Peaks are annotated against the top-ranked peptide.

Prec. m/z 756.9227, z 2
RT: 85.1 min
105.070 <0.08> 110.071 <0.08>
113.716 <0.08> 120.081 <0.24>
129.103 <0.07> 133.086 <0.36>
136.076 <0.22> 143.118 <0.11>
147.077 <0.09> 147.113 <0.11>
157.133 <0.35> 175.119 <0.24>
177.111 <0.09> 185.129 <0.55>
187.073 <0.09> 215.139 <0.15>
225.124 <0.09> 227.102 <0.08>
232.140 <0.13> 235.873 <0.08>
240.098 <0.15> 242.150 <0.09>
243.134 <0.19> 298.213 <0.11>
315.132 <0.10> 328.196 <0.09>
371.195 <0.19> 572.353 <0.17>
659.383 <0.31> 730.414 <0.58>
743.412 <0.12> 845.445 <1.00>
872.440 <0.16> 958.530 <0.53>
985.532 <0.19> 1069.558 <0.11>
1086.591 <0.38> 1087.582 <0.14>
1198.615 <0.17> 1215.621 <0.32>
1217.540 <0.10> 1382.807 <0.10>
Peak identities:
m/z 157.133: a2
m/z 175.119: y1
m/z 185.129: b2
m/z 187.073: N[+0.9840]A internal
m/z 215.139: IE-28 internal
m/z 225.124: IE-18 internal
m/z 232.140: y2
m/z 242.150: QI internal
m/z 243.134: IE internal
m/z 298.213: b3
m/z 328.196: y3-17
m/z 371.195: IEQ internal
m/z 572.353: y6
m/z 659.383: y7
m/z 730.414: y8
m/z 845.445: y9
m/z 958.530: y10
m/z 1069.558: y11-17
m/z 1086.591: y11
m/z 1198.615: y12-17
m/z 1215.621: y12
Peptide candidates:
* LAIEQIN[+0.9840]ASGGILGR 0.99
Calculated monoisotopic mass: 1511.8308 Da | Precursor mass error: +0.1 ppm | Explained intensity: 68% | Backbone bonds with an ion: 10 of 14 | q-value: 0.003 | Order not fixed by the main ion series: L1-A2, G10-L13

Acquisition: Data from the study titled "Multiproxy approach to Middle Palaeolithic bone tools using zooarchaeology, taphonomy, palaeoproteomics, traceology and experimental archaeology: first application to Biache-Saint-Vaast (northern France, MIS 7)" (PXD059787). Protease used: trypsin. Fragmentation | HCD.